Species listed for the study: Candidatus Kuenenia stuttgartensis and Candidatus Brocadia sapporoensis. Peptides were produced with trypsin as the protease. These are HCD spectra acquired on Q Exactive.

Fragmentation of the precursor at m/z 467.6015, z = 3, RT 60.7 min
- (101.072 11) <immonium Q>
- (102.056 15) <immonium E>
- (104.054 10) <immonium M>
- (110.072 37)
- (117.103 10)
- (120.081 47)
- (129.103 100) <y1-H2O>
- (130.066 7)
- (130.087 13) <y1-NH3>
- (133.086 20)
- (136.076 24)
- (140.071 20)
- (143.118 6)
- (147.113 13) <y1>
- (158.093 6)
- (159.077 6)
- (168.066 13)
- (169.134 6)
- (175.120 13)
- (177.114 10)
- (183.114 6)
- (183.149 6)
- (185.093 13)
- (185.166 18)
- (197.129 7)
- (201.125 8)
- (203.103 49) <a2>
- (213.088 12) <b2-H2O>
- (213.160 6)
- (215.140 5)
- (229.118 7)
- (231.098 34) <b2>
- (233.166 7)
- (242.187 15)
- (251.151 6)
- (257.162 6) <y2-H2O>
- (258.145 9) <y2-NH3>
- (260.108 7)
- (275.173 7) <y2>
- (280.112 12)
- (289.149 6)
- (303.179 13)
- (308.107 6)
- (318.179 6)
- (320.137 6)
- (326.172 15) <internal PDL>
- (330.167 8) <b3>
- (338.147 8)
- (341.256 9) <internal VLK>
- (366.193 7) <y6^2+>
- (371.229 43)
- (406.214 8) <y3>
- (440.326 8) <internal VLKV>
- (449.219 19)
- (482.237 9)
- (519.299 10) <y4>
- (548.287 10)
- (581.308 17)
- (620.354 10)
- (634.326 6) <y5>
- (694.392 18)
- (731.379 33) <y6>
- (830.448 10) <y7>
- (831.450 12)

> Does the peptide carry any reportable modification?
Modifications to report: none.

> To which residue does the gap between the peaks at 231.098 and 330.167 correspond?
The difference is 99.069, which corresponds to valine (V), residue mass 99.068.

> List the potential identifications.
TEVLKVPDLMQK [confident, 99%]

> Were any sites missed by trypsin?
Cleavage was missed after K5, for a total of 1.

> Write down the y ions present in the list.
y1, y2, y3, y4, y5, y6 and y7.